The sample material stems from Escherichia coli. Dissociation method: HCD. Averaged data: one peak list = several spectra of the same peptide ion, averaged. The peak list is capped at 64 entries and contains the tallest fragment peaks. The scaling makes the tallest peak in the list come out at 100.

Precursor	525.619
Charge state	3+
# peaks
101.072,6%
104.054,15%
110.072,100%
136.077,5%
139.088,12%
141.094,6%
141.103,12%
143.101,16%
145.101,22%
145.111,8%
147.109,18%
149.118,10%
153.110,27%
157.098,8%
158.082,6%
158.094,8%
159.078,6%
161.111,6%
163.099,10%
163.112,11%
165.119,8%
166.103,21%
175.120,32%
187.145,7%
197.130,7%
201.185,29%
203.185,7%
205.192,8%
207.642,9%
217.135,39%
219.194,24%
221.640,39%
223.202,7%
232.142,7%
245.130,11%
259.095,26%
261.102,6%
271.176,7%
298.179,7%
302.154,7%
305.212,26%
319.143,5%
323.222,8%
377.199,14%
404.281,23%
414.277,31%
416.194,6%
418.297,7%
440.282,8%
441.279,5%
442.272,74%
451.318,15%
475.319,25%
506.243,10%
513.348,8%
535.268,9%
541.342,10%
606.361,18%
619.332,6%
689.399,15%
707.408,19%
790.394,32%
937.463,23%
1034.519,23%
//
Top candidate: [+304.2054]-HVPFGNIEAMR
ID confidence: 0.99
Also possible: nothing close
PTMs: an iTRAQ 8-plex tag on the N-terminus; Calculated monoisotopic mass: 1573.8342 Da; Matched intensity: 51%; Source protein: Putrescine aminotransferase (patA, P42588); Position in protein: 209-219; Taxon: Escherichia coli; Order taken from the database: G5-N6, A9-M10
What each peak is: imm M 104.054, imm H 110.072, y1-NH3 158.094, y1 175.120, internal-VP 197.130, internal-PF-CO 217.135, b1++ 221.640, internal-PF 245.130, b2++ 271.176, internal-PFG 302.154, whole tag 305.212, internal-FGN 319.143, y3 377.199, a1 414.277, internal-PFGN 416.194, b1 442.272, y4 506.243, a2 513.348, b2 541.342, y5 619.332, y7 790.394, y8 937.463, y9 1034.519